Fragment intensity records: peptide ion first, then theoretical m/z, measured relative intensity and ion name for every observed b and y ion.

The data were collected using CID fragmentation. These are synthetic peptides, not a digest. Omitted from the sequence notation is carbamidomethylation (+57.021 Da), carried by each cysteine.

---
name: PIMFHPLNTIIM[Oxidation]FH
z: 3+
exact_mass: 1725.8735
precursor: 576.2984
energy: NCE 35
peak_mz: [1101.576, 1051.539, 950.492, 891.439, 836.449, 815.418, 786.409, 777.396, 758.876, 723.365, 712.875, 693.355, 676.349, 639.357, 626.312, 619.821, 582.815, 563.265, 551.292, 526.273, 502.765, 489.253, 475.749, 450.181, 446.223, 418.728, 362.186, 342.185, 338.678, 313.660, 303.145, 211.144]
rel: [6, 2, 1, 12, 2, 23, 4, 7, 100, 3, 7, 10, 7, 5, 18, 9, 2, 32, 31, 10, 2, 2, 6, 4, 1, 14, 2, 3, 1, 2, 5, 10]
ann: ["y9+", "b9+", "b8+", "y7+", "b7+", "y13++", "b13++", "y6+", "y12++", "b6+", "b12++", "y11++", "y5+", "b11++", "b5+", "y10++", "b10++", "y4+", "y9++", "b9++", "y8++", "b4+", "b8++", "y3+", "y7++", "b7++", "b6++", "b3+", "y5++", "b5++", "y2+", "b2+"]

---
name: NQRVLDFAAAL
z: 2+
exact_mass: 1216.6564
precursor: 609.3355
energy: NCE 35
peak_mz: [1086.569, 1015.532, 975.562, 944.495, 873.458, 726.389, 720.393, 552.314, 543.788, 508.270, 498.278, 492.282, 472.751, 399.210, 345.213, 274.176, 203.139]
rel: [2, 12, 1, 9, 5, 4, 1, 3, 100, 40, 3, 3, 3, 1, 2, 2, 3]
ann: ["b10+", "b9+", "y9+", "b8+", "b7+", "b6+", "y7+", "y10++", "b10++", "b9++", "b4+", "y5+", "b8++", "b3+", "y4+", "y3+", "y2+"]

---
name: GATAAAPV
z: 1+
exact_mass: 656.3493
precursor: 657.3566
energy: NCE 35
peak_mz: [540.278, 529.298, 443.225, 372.188, 286.176, 215.139]
rel: [6, 2, 100, 5, 1, 1]
ann: ["b7+", "y6+", "b6+", "b5+", "y3+", "y2+"]

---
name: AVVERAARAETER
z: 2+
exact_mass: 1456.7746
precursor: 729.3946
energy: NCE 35
peak_mz: [1283.670, 1154.628, 1053.580, 924.537, 903.464, 853.500, 697.399, 644.342, 642.339, 626.362, 605.289, 555.325, 534.252, 530.286, 527.294, 452.236, 405.209]
rel: [68, 6, 16, 6, 6, 6, 13, 3, 100, 3, 13, 10, 3, 35, 13, 6, 16]
ann: ["b12+", "b11+", "b10+", "b9+", "y8+", "b8+", "b7+", "y11++", "b12++", "b6+", "y5+", "b5+", "y4+", "y9++", "b10++", "y8++", "y3+"]

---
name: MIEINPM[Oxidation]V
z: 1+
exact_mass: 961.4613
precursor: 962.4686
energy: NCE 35
peak_mz: [845.390, 831.428, 718.344, 698.354, 601.301, 589.301, 487.258, 476.217, 374.174, 362.174]
rel: [28, 3, 8, 6, 32, 11, 5, 31, 6, 100]
ann: ["b7+", "y7+", "y6+", "b6+", "b5+", "y5+", "b4+", "y4+", "b3+", "y3+"]

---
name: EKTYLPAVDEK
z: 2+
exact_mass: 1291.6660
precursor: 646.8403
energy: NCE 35
peak_mz: [1163.631, 1146.568, 1035.536, 1017.525, 934.488, 902.498, 803.430, 771.425, 732.393, 658.341, 635.340, 582.319, 573.787, 561.288, 522.256, 518.271, 509.266, 490.251, 391.182, 359.193, 276.155, 258.145]
rel: [3, 8, 75, 52, 39, 5, 3, 35, 7, 100, 15, 24, 9, 5, 7, 5, 7, 7, 9, 8, 28, 21]
ann: ["y10+", "b10+", "y9+", "b9+", "y8+", "b8+", "b7+", "y7+", "b6+", "y6+", "b5+", "y10++", "b10++", "y5+", "b4+", "y9++", "b9++", "y4+", "y3+", "b3+", "y2+", "b2+"]

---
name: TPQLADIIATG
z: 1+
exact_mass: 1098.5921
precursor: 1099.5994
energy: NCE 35
peak_mz: [1024.567, 923.520, 901.499, 852.483, 773.440, 739.398, 626.314, 589.319, 511.287, 440.250, 361.208]
rel: [68, 63, 5, 100, 2, 48, 18, 1, 5, 3, 1]
ann: ["b10+", "b9+", "y9+", "b8+", "y8+", "b7+", "b6+", "y6+", "b5+", "b4+", "y4+"]

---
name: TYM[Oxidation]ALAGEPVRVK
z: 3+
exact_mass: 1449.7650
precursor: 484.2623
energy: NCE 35
peak_mz: [855.505, 853.376, 784.468, 724.333, 675.366, 667.312, 652.837, 603.303, 598.404, 596.275, 593.834, 520.317, 501.351, 428.256, 412.154, 402.282, 392.737, 299.705, 265.118]
rel: [2, 1, 2, 2, 11, 2, 1, 1, 15, 4, 100, 21, 2, 7, 3, 1, 6, 13, 13]
ann: ["y8+", "b8+", "y7+", "b7+", "y12++", "b6+", "b12++", "b11++", "y5+", "b5+", "y11++", "y10++", "y4+", "y8++", "b3+", "y3+", "y7++", "y5++", "b2+"]

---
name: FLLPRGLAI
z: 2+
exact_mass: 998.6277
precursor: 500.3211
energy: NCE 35
peak_mz: [868.540, 852.567, 797.503, 739.482, 627.398, 626.398, 434.774, 374.244, 373.245, 370.245, 261.160, 203.139]
rel: [12, 1, 10, 69, 27, 100, 17, 26, 1, 25, 61, 4]
ann: ["b8+", "y8+", "b7+", "y7+", "b5+", "y6+", "b8++", "b3+", "y4+", "y7++", "b2+", "y2+"]

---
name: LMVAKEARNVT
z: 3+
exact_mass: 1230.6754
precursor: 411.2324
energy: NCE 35
peak_mz: [560.315, 559.803, 556.816, 494.283, 444.749, 245.132]
rel: [8, 12, 4, 100, 5, 9]
ann: ["y5+", "y10++", "b10++", "y9++", "y8++", "b2+"]

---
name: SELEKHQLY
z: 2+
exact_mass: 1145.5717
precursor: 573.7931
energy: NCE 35
peak_mz: [965.505, 930.504, 852.421, 817.420, 724.362, 688.378, 587.304, 560.283, 530.277, 483.256, 465.756, 459.209, 426.714, 423.224, 409.214, 330.166, 295.165, 217.082, 182.081]
rel: [4, 16, 22, 16, 3, 19, 1, 10, 4, 100, 60, 11, 39, 4, 2, 9, 13, 25, 6]
ann: ["b8+", "y7+", "b7+", "y6+", "b6+", "y5+", "b5+", "y4+", "y8++", "b8++", "y7++", "b4+", "b7++", "y3+", "y6++", "b3+", "y2+", "b2+", "y1+"]

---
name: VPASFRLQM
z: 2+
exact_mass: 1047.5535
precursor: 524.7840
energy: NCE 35
peak_mz: [949.492, 899.510, 852.440, 781.403, 771.451, 694.370, 658.367, 547.302, 502.266, 475.250, 450.259, 355.198, 268.166, 197.128]
rel: [4, 2, 17, 13, 2, 6, 2, 2, 2, 100, 15, 1, 2, 4]
ann: ["y8+", "b8+", "y7+", "y6+", "b7+", "y5+", "b6+", "y4+", "b5+", "y8++", "b8++", "b4+", "b3+", "b2+"]

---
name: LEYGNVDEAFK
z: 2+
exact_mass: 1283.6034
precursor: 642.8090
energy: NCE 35
peak_mz: [1171.527, 1138.505, 1042.484, 991.437, 920.400, 879.421, 822.399, 791.357, 708.356, 676.330, 609.288, 586.267, 577.262, 521.746, 494.261, 463.219, 440.214, 406.197, 365.218, 294.181, 243.134]
rel: [3, 7, 100, 3, 3, 33, 8, 3, 9, 5, 25, 5, 5, 54, 6, 3, 2, 5, 3, 3, 25]
ann: ["y10+", "b10+", "y9+", "b9+", "b8+", "y8+", "y7+", "b7+", "y6+", "b6+", "y5+", "y10++", "b5+", "y9++", "y4+", "b4+", "y8++", "b3+", "y3+", "y2+", "b2+"]